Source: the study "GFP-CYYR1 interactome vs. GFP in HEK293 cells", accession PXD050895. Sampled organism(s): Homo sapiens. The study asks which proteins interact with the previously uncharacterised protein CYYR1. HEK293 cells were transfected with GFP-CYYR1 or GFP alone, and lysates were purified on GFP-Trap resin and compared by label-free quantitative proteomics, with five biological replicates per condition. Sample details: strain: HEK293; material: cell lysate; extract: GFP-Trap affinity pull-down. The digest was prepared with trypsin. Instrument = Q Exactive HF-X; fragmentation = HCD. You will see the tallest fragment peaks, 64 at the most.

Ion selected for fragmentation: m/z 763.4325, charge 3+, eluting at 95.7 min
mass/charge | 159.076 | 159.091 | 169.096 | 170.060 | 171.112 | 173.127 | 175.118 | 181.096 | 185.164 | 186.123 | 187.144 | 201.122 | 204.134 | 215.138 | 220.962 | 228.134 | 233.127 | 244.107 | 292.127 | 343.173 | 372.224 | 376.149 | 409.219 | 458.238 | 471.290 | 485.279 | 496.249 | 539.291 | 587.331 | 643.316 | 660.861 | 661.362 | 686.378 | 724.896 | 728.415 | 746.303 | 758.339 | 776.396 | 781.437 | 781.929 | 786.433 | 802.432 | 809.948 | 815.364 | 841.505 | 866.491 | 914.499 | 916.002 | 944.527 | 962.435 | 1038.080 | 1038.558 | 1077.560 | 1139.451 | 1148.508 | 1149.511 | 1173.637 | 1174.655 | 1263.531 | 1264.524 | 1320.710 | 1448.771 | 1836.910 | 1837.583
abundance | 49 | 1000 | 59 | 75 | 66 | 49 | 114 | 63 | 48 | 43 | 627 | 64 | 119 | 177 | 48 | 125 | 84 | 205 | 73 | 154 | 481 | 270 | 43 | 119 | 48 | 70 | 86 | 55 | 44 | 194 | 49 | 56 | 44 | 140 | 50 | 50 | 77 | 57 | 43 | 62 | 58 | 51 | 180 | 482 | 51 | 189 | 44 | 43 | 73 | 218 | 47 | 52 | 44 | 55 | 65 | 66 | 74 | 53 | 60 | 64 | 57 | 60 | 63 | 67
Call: TIWGVLGLGAFGFQLKEVPAGK, probability 0.99
Calculated monoisotopic mass: 2287.2729 Da
Matched intensity: 59%
Backbone bonds with an ion: 15 of 21
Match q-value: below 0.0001
Protein: 3'(2'),5'-bisphosphate nucleotidase 1 (BPNT1, O95861)
Assignments:
159.09 → imm(W)
169.10 → internal PA
171.11 → internal LG
186.12 → y2-H2O
187.14 → a2
204.13 → y2
215.14 → b2
228.13 → internal GLG
244.11 → internal WG
343.17 → internal WGV
372.22 → y4
458.24 → b4
471.29 → y5
485.28 → y9++
539.29 → b5-H2O
587.33 → y11++
660.86 → y12++
661.36 → y12++ 13C
724.90 → y14++
728.42 → y7
781.44 → y15++
809.95 → y16++
841.51 → y8
866.49 → y17++
944.53 → y19++
1173.64 → y11
1320.71 → y12
1448.77 → y14
Looks chimeric with: YQGAADSAPYDWFGDFSSFR (3+, m/z 762.99): y1 175.12, b2 292.13, y3 409.22, y4 496.25, y5 643.32, y6 758.34, y7 815.36, y8 962.44, b11 1139.45, y9 1148.51, y10 1263.53